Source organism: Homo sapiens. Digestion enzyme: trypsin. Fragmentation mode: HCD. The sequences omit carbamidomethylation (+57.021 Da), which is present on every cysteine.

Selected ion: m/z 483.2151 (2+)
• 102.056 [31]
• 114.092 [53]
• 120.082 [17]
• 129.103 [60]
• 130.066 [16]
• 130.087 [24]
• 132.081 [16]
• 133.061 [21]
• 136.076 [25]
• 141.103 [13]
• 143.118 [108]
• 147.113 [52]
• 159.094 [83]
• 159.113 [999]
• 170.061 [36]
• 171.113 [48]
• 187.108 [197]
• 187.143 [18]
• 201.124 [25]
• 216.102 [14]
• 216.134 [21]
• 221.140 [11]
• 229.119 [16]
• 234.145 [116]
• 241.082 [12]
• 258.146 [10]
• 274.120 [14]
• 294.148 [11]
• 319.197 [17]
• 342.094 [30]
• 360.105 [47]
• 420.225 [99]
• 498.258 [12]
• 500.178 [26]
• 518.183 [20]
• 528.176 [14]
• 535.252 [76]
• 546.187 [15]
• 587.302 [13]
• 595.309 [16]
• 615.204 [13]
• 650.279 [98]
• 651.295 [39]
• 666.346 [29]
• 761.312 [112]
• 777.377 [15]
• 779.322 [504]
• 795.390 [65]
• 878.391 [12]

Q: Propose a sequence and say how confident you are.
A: SVEDDWSK
Assignment confidence: secure

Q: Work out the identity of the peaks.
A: imm. E = 102.06 | y1-H2O = 129.10 | y1-NH3 = 130.09 | y1 = 147.11 | imm. W = 159.09 | a2 = 159.11 | b2 = 187.11 | internal-VE-CO = 201.12 | y2-H2O = 216.13 | internal-VE = 229.12 | y2 = 234.15 | internal-WS = 274.12 | internal-EDD-H2O = 342.09 | internal-EDD = 360.11 | y3 = 420.23 | y4 = 535.25 | internal-EDDW = 546.19 | y5 = 650.28 | y6-H2O = 761.31 | y6 = 779.32 | y7 = 878.39

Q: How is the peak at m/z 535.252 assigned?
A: The peak at m/z 535.252 is y4: the last 4 residues (DWSK), charge 1+.